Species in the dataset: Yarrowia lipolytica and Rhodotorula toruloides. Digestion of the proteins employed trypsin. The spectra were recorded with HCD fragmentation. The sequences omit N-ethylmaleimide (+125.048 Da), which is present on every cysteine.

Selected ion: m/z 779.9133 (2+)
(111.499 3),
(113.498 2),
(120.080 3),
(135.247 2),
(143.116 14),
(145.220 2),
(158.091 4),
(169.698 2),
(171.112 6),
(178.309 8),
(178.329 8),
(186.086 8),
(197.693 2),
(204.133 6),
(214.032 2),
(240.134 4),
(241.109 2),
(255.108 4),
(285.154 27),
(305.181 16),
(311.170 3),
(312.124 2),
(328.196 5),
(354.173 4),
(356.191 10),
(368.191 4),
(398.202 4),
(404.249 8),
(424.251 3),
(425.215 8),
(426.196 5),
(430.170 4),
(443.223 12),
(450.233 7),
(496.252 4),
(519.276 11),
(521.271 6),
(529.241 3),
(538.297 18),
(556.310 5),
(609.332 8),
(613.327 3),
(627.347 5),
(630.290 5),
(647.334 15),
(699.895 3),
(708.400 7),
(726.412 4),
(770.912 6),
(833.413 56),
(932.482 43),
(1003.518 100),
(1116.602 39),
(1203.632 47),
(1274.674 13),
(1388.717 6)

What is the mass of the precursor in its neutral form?
1557.812 Da, which is the difference m/z − 1.00728 multiplied by 2.

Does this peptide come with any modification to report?
No, none to report.

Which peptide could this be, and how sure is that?
GINASIAVWQDVTGK
Certainty: firm

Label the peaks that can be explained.
* 143.116 = a2
* 158.091 = int NA-28
* 171.112 = b2
* 186.086 = int NA
* 204.133 = y2
* 285.154 = b3
* 305.181 = y3
* 328.196 = a4
* 356.191 = b4
* 404.249 = y4
* 425.215 = b5-18
* 426.196 = b5-17
* 430.170 = int WQD
* 443.223 = b5
* 519.276 = y5
* 529.241 = int VWQD
* 538.297 = b6-18
* 556.310 = b6
* 609.332 = b7-18
* 627.347 = b7
* 647.334 = y6
* 708.400 = b8-18
* 726.412 = b8
* 770.912 = precursor-18^2
* 833.413 = y7
* 932.482 = y8
* 1003.518 = y9
* 1116.602 = y10
* 1203.632 = y11
* 1274.674 = y12
* 1388.717 = y13

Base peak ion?
The peak at m/z 1003.518 is assigned to y9, which represents the last 9 residues (AVWQDVTGK), charge 1+.

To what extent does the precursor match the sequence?
m/z calculated: 779.9148. Resulting error: -2.0 ppm.

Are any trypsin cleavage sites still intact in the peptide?
Count: 0.